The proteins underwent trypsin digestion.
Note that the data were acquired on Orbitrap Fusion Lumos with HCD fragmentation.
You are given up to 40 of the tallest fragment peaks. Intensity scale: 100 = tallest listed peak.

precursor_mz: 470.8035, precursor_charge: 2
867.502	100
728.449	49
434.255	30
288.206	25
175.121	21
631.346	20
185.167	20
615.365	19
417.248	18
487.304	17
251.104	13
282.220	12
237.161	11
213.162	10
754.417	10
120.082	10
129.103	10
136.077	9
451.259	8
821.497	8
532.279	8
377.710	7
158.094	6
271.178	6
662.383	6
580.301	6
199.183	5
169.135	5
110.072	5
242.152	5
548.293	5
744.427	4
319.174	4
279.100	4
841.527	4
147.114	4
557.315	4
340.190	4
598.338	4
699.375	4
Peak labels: 175.121 = y1, 288.206 = y2, 487.304 = y4, 615.365 = y5, 728.449 = y6, 841.527 = y7, 213.162 = b2, 158.094 = y1-NH3, 271.178 = y2-NH3, 598.338 = y5-NH3, 185.167 = a2
Top candidate: VILQAQIR, probability 99%
Molecular formula: C42H77N13O11
Error: +6.3 ppm
Bond coverage: 6 of 7
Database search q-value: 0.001
Measured neutral mass: 939.592 Da